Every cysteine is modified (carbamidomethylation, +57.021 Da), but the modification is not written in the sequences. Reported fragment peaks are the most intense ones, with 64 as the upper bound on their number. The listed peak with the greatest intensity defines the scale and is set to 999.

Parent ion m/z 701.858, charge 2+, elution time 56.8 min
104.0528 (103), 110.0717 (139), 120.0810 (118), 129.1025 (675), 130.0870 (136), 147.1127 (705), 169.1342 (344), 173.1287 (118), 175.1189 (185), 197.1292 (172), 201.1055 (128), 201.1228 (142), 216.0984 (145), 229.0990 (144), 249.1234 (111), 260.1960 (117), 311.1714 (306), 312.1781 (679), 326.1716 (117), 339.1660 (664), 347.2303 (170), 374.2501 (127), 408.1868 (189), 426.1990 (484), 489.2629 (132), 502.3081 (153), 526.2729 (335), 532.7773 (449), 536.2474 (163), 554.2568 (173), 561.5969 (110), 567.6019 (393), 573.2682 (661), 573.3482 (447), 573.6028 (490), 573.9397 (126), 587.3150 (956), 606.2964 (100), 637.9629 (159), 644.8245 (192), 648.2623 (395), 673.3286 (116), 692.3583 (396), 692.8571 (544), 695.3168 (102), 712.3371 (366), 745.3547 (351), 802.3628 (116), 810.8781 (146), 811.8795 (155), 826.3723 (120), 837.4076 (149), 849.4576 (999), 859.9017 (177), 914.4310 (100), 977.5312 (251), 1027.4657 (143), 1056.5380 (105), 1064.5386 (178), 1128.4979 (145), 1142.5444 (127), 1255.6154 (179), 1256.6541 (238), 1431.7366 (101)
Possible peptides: {"(pyro)-QNLSQFEAQARK": "99%"}
Modifications: cyclisation to pyroglutamate on the N-terminus; Formula: C60H95N19O20; Theoretical neutral mass: 1401.7001 Da; Share of listed intensity explained: 39%; Cleavages seen: 7 of 11; From protein: Cleavage and polyadenylation specificity factor subunit 7 (CPSF7, Q8N684); Location: 163-174; Organism: Homo sapiens; Order not shown by the fragments: Q1-L3, F6-E7, A10-R11
Identified fragments:
120.0810	immonium F
129.1025	y1-H2O
130.0870	y1-NH3
147.1127	y1
311.1714	a3
339.1660	b3
374.2501	y3
408.1868	b4-H2O
426.1990	b4
489.2629	y8++
502.3081	y4
532.7773	y9++
536.2474	b5-H2O
554.2568	b5
573.3482	y5
692.8571	p-H2O++
849.4576	y7
1064.5386	y9

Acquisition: Species of origin: Homo sapiens. The sample: strain: U2OS; extract: His10-SUMO-2 conjugate purification (denaturing). Proteins were subjected to digestion with trypsin. MS/MS fragmentation: HCD.